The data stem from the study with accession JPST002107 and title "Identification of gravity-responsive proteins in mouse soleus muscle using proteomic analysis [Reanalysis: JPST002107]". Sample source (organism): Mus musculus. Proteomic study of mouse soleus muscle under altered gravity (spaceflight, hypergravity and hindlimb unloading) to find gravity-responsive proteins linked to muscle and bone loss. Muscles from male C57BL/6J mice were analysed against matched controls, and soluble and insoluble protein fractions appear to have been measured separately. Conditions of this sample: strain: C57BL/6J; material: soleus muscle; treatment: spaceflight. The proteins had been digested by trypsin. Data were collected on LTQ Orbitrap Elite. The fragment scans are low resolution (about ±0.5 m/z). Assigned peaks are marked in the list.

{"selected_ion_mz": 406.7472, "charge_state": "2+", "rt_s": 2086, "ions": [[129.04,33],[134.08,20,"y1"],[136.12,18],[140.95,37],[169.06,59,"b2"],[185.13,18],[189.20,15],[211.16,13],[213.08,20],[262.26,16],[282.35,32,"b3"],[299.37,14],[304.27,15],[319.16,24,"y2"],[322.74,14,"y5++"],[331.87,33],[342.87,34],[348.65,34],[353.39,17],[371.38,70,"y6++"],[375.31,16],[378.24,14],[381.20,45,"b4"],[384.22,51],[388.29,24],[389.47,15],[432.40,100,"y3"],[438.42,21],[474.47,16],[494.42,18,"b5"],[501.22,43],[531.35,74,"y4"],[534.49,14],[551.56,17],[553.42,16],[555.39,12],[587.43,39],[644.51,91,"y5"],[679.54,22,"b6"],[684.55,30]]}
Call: APLVLK[Carbamidomethyl]D, probability 70%